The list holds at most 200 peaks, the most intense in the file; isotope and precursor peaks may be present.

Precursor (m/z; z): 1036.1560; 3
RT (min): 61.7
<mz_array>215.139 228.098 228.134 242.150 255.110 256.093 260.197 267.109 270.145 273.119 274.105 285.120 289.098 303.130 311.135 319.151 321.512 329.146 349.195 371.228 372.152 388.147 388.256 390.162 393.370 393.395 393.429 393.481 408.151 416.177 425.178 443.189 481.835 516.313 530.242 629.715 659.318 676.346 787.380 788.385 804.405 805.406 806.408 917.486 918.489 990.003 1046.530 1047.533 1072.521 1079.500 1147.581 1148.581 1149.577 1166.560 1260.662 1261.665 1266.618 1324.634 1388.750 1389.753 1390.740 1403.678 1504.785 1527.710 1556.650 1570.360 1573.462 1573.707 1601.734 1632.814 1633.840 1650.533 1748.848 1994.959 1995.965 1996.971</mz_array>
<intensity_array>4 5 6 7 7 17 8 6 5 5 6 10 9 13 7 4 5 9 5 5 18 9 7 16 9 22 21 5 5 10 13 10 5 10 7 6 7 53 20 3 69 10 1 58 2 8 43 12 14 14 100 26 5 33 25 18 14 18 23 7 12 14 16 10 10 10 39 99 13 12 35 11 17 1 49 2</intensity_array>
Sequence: STNSADSLSTFTFDEDKLTEIQC[+57.0215]QQLK
Posterior probability: 99%
Calculated mass: 3105.4448 Da; Share of listed intensity explained: 57%; Source protein: Putative calcium/calmodulin-dependent protein kinase (A0A3Q0KH15); Residues: 340-366
Peaks accounted for:
260.197 y2
388.256 y3
516.313 y4
676.346 y5
804.405 y6
917.486 y7
1046.530 y8
1147.581 y9
1260.662 y10
1388.750 y11
1632.814 y13
1995.965 y16
303.130 b3
390.162 b4
371.228 y3-NH3
659.318 y5-NH3
787.380 y6-NH3
285.120 b3-H2O
372.152 b4-H2O
443.189 b5-H2O
215.139 internal LT
242.150 internal IQ
255.110 internal NSA-H2O
256.093 internal SAD-H2O
273.119 internal NSA
274.105 internal SAD
289.098 internal QC[+57.0215]
388.147 internal NSAD
530.242 internal IQC[+57.0215]Q
788.385 y6-NH3 13C
805.406 y6 13C
806.408 y6 13C2
918.489 y7 13C
1047.533 y8 13C
1148.581 y9 13C
1149.577 y9 13C2
1261.665 y10 13C
1389.753 y11 13C
1996.971 y16 13C

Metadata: The origin of the sample is Schistosoma mansoni. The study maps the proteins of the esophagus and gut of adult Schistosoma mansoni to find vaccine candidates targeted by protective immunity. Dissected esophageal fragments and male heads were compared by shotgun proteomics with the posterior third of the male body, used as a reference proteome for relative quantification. Experimental condition: material: esophageal fragment; time: adult, 45 days after mouse infection. Digest: trypsin.